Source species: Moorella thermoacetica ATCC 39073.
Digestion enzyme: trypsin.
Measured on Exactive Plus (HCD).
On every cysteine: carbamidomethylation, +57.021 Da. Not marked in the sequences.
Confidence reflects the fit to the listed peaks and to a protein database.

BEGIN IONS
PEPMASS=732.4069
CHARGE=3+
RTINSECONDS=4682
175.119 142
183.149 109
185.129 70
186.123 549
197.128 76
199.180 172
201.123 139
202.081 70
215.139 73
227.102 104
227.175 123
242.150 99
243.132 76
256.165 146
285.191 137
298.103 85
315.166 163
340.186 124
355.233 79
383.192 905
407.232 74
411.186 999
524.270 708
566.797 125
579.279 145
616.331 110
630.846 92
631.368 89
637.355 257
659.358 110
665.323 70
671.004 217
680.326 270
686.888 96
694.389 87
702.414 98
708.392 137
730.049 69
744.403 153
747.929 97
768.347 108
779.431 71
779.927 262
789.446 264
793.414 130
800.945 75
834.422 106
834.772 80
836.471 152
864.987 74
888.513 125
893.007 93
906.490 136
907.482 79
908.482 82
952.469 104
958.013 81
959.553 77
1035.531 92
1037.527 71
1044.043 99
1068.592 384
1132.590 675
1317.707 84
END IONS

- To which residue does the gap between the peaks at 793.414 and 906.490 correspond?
  Here the gap is 113.076, a match for leucine or isoleucine (L/I) with its residue mass of 113.084.

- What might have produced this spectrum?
  1) (pyro)-QADILIAAVGKPELITGDM(ox)IK [99%]

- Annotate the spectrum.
  407.232: y3, 579.279: y5, 680.326: y6, 793.414: y7, 906.490: y8, 1035.531: y9, 1132.590: y10, 566.797: y10^2+, 630.846: y11^2+, 1317.707: y12, 659.358: y12^2+, 744.403: y14^2+, 779.927: y15^2+, 836.471: y16^2+, 893.007: y17^2+, 298.103: b3, 411.186: b4, 524.270: b5, 637.355: b6, 708.392: b7, 779.431: b8, 616.331: y6-CH4SO, 1068.592: y10-CH4SO, 747.929: y15-CH4SO^2+, 383.192: a4, 185.129: int(IA), 186.123: int(GK), 197.128: int(IT-H2O), 199.180: int(IL-CO), 215.139: int(IT), 227.102: int(PE), 227.175: int(IL), 242.150: int(AAV), 243.132: int(EL), 256.165: int(IAA), 285.191: int(VGK), 340.186: int(PEL), 355.233: int(IAAV)

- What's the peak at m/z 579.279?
  mz=579.279; ion=y5; description=the last 5 residues (GDMIK), charge 1+

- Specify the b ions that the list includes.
  b3, b4, b5, b6, b7 and b8.

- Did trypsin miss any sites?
  No missed sites.

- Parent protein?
  Bifunctional protein FolD (folD, Q2RIB4), residues 201 to 221.